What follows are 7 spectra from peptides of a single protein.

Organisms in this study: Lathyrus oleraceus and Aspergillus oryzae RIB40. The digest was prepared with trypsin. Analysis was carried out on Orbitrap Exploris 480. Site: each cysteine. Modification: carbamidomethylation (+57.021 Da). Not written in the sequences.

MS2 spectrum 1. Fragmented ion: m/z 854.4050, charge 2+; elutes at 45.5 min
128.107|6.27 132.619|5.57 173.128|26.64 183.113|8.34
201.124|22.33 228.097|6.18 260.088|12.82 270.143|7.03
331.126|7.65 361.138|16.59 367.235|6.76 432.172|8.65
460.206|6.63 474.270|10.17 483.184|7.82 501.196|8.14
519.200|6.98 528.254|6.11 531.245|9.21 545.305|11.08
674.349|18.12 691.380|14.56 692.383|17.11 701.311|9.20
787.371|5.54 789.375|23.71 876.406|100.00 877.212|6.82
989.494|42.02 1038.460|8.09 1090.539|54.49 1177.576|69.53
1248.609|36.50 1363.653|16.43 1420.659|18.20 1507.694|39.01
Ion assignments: 474.270 (y4) | 545.305 (y5 +A) | 674.349 (y6 +E) | 789.375 (y7 +D) | 876.406 (y8 +S) | 989.494 (y9 +I) | 1090.539 (y10 +T) | 1177.576 (y11 +S) | 1248.609 (y12 +A) | 1363.653 (y13 +D) | 1420.659 (y14 +G) | 1507.694 (y15 +S) | 201.124 (b2 +VT) | 460.206 (b5 +SGD) | 531.245 (b6 +A) | 183.113 (b2-18) | 270.143 (b3-18) | 701.311 (b8-18) | 173.128 (a2) | 260.088 (int. SGD) | 331.126 (int. SGDA) | 361.138 (int. TSGD)
Suggested sequence: VTSGDASTISDEAARLD
Assignment confidence: 99%
Competing matches: none close

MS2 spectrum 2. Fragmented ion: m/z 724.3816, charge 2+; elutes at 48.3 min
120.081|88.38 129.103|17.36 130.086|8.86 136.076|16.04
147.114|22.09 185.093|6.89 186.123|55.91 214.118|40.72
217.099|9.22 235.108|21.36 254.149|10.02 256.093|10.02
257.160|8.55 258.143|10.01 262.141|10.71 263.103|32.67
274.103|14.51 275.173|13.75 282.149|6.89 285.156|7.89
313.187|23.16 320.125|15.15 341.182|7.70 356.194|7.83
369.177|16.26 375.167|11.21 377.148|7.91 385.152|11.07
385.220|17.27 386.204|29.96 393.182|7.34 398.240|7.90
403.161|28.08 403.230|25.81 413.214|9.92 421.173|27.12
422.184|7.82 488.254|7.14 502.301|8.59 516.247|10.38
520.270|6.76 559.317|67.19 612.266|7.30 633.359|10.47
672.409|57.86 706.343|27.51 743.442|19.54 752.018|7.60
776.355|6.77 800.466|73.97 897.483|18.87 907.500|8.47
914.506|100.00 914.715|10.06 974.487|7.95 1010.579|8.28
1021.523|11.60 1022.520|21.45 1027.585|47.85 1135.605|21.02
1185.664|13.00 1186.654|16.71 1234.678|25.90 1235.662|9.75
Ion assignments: 147.114 (y1 +K) | 275.173 (y2 +Q) | 403.230 (y3 +Q) | 502.301 (y4 +V) | 559.317 (y5 +G) | 672.409 (y6 +L) | 743.442 (y7 +A) | 800.466 (y8 +G) | 914.506 (y9 +N) | 1027.585 (y10 +L) | 1185.664 (y12 +GT) | 263.103 (b2 +FD) | 320.125 (b3 +G) | 421.173 (b4 +T) | 776.355 (b8) | 129.103 (y1-18) | 130.086 (y1-17) | 257.160 (y2-18) | 258.143 (y2-17) | 385.220 (y3-18) | 386.204 (y3-17) | 897.483 (y9-17) | 1010.579 (y10-17) | 403.161 (b4-18) | 516.247 (b5-18) | 235.108 (a2) | 256.093 (int. DGT-18) | 274.103 (int. DGT) | 285.156 (int. LNG) | 356.194 (int. VQQ) | 398.240 (int. LGVQ) | 413.214 (int. GVQQ) | 120.081 (imm(F))
Suggested sequence: FDGTLNGALGVQQK
Assignment confidence: 99%
Competing matches: none close

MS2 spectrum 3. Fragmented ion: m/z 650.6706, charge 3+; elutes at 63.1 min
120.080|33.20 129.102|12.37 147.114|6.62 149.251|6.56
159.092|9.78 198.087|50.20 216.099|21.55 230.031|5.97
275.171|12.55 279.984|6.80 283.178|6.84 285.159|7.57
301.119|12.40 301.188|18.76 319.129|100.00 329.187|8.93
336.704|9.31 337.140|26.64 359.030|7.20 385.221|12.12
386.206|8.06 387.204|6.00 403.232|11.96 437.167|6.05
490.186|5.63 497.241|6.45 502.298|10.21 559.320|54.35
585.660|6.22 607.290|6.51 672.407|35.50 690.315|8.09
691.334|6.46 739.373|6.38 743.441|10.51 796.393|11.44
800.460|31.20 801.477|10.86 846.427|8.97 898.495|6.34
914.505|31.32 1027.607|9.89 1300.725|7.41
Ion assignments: 147.114 (y1 +K) | 275.171 (y2 +Q) | 403.232 (y3 +Q) | 502.298 (y4 +V) | 559.320 (y5 +G) | 672.407 (y6 +L) | 336.704 (y6^2) | 743.441 (y7 +A) | 800.460 (y8 +G) | 914.505 (y9 +N) | 1027.607 (y10 +L) | 216.099 (b3 +GSA) | 329.187 (b4 +I) | 129.102 (y1-18) | 385.221 (y3-18) | 386.206 (y3-17) | 198.087 (b3-18) | 301.188 (a4) | 437.167 (int. SSFD) | 120.080 (imm(F))
Suggested sequence: GSAISSFDGTLNGALGVQQK
Assignment confidence: 99%
Competing matches: none close

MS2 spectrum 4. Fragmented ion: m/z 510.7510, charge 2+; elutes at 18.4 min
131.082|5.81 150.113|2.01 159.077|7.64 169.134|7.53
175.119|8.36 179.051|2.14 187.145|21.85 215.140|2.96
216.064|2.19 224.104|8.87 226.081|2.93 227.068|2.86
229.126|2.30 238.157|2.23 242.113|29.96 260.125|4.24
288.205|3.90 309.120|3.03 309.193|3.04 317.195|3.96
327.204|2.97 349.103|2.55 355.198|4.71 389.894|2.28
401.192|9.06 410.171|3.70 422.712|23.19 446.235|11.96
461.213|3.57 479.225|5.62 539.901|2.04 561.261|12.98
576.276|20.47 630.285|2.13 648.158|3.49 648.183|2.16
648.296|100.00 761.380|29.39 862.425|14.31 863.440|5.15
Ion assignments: 175.119 (y1 +R) | 317.195 (y3 +AA) | 446.235 (y4 +E) | 561.261 (y5 +D) | 648.296 (y6 +S) | 761.380 (y7 +I) | 862.425 (y8 +T) | 159.077 (b2 +AS) | 260.125 (b3 +T) | 229.126 (y2-17) | 630.285 (y6-18) | 422.712 (y8-18^2) | 242.113 (b3-18) | 355.198 (b4-18) | 131.082 (a2) | 187.145 (int. TI-28) | 215.140 (int. TI)
Suggested sequence: ASTISDEAAR
Assignment confidence: 99%
Competing matches: none close

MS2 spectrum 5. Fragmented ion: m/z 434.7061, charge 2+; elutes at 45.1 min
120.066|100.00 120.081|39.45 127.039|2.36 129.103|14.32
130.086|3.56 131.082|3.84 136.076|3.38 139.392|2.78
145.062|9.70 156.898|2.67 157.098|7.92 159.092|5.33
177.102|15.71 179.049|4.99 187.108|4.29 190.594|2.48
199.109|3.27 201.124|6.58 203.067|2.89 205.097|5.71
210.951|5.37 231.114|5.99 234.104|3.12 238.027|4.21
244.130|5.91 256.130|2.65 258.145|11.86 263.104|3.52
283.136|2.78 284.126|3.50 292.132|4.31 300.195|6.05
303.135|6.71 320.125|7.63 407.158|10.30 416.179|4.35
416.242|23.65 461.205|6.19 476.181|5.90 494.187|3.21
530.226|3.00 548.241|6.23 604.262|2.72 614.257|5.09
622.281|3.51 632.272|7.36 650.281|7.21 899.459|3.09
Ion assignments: 120.066 (y1 +T) | 145.062 (b2 +SG) | 292.132 (b3 +F) | 407.158 (b4 +D) | 494.187 (b5 +S) | 650.281 (b7 +VG) | 201.124 (y2-18) | 258.145 (y3-18) | 476.181 (b5-18) | 632.272 (b7-18) | 622.281 (a7) | 129.103 (int. VG-28) | 157.098 (int. VG) | 177.102 (int. GF-28) | 187.108 (int. SV) | 203.067 (int. DS) | 205.097 (int. GF) | 244.130 (int. SVG) | 263.104 (int. FD) | 320.125 (int. GFD) | 120.081 (imm(F))
Suggested sequence: SGFDSVGVT
Assignment confidence: 99%
Competing matches: none close

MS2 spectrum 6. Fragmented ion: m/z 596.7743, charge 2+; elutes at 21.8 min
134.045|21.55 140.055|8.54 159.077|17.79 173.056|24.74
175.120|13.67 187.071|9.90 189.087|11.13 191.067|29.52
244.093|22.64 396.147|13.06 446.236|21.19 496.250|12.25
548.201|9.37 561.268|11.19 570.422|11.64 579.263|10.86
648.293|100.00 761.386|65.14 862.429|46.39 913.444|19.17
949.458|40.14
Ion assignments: 175.120 (y1 +R) | 446.236 (y4 +EAA) | 561.268 (y5 +D) | 648.293 (y6 +S) | 761.386 (y7 +I) | 862.429 (y8 +T) | 949.458 (y9 +S) | 173.056 (b2 +GD) | 244.093 (b3 +A) | 159.077 (int. AS) | 187.071 (int. DA) | 189.087 (int. ST)
Suggested sequence: GDASTISDEAAR
Assignment confidence: 99%
Competing matches: none close

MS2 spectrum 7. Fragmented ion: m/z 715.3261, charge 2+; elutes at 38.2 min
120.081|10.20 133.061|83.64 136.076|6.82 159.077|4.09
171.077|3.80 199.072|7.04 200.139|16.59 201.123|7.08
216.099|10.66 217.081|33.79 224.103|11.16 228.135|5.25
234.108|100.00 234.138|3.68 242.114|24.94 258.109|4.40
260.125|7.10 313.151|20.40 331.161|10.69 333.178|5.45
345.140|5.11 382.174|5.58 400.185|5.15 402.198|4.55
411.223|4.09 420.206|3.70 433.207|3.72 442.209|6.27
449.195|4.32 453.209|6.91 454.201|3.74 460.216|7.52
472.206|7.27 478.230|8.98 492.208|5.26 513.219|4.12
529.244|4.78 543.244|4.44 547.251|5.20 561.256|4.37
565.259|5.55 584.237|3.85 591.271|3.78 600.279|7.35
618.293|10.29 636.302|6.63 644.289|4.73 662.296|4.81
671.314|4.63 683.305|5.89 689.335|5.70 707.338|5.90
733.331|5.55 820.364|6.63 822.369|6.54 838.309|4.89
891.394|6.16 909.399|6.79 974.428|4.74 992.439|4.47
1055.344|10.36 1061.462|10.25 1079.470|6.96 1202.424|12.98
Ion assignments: 133.061 (y1 +N) | 234.108 (y2 +T) | 333.178 (y3 +V) | 420.206 (y4 +S) | 159.077 (b2 +AS) | 260.125 (b3 +T) | 331.161 (b4 +A) | 478.230 (b5 +F) | 565.259 (b6 +S) | 636.302 (b7 +A) | 707.338 (b8 +A) | 822.369 (b9 +D) | 909.399 (b10 +S) | 216.099 (y2-18) | 217.081 (y2-17) | 402.198 (y4-18) | 591.271 (y6-17) | 242.114 (b3-18) | 313.151 (b4-18) | 460.216 (b5-18) | 547.251 (b6-18) | 618.293 (b7-18) | 689.335 (b8-18) | 891.394 (b10-18) | 992.439 (b11-18) | 1079.470 (b12-18) | 201.123 (int. VT) | 258.109 (int. AAD) | 345.140 (int. SAAD) | 120.081 (imm(F))
Suggested sequence: ASTAFSAADSTSVTN
Assignment confidence: 99%
Competing matches: none close

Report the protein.
Cell wall mannoprotein 1 (AO090023000804, Q2UGK8, Aspergillus oryzae).

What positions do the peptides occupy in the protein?
GSAISSFDGTLNGALGVQQK (96-115), FDGTLNGALGVQQK (102-115), ASTAFSAADSTSVTN (132-146), SGFDSVGVT (167-175), VTSGDASTISDEAARLD (200-216), GDASTISDEAAR (203-214), ASTISDEAAR (205-214).

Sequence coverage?
The coverage comes to 61 of 227 residues, or 27%.